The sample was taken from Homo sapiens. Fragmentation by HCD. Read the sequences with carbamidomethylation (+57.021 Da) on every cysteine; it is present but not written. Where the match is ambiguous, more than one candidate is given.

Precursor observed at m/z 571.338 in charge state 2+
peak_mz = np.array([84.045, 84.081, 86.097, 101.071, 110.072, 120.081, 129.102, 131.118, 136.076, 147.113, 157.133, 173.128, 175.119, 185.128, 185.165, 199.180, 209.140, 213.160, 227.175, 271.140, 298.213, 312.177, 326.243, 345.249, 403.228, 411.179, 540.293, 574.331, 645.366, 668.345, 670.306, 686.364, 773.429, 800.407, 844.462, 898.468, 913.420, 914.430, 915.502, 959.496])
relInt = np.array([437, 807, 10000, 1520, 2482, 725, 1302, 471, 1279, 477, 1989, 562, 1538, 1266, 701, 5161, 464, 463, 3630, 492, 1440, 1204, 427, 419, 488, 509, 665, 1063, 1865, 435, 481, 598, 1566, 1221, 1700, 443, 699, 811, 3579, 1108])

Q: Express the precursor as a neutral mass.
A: The expression (m/z − 1.00728) × 2 evaluates to 1140.661 Da.

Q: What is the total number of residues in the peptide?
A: Length: 11 residues.

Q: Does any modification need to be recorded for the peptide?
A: No, there is none to report.

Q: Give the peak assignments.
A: {"y1 +R": 175.12, "y5": 574.33, "y6 +A": 645.37, "y7 +Q": 773.43, "y8 +A": 844.46, "y9 +A": 915.50, "b2 +LI": 227.18, "b3 +A": 298.21, "y9-NH3": 898.47, "a2": 199.18, "int IA-CO": 157.13, "int IA": 185.13, "int AAQ": 271.14, "imm(Q-NH3)": 84.05, "imm(L/I)": 86.10, "imm(Q)": 101.07}

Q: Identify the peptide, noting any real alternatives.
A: LIAAQATALNR
Estimated confidence: 99%

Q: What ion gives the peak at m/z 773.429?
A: At m/z 773.429 the ion is y7, which denotes the last 7 residues (QATALNR), charge 1+.

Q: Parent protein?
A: Ribonucleoprotein PTB-binding 1 (RAVER1, Q8IY67), residues 310 to 320.